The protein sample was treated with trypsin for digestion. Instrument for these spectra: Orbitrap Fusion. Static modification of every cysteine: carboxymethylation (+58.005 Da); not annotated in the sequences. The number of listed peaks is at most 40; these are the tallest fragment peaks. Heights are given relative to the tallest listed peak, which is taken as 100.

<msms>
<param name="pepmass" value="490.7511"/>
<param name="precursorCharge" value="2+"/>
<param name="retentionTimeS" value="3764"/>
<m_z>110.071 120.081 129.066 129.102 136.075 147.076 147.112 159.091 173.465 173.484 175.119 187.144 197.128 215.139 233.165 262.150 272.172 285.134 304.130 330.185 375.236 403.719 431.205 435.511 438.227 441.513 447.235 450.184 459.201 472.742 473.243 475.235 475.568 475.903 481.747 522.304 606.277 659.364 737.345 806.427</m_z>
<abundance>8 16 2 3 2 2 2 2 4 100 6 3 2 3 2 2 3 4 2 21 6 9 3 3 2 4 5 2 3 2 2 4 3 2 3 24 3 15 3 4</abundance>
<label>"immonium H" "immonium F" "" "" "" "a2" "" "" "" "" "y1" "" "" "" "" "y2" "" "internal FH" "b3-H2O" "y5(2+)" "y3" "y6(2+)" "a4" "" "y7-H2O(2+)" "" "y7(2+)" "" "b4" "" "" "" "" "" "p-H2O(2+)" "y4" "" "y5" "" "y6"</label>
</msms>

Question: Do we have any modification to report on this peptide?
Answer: No modifications to list.

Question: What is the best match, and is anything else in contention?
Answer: SSFHFLSR [99%]

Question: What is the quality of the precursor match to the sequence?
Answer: The calculated m/z is 490.7511, so the error is +0.1 ppm.

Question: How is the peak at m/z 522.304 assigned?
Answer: The peak at m/z 522.304 comes from y4, that is, the last 4 residues (FLSR), charge 1+.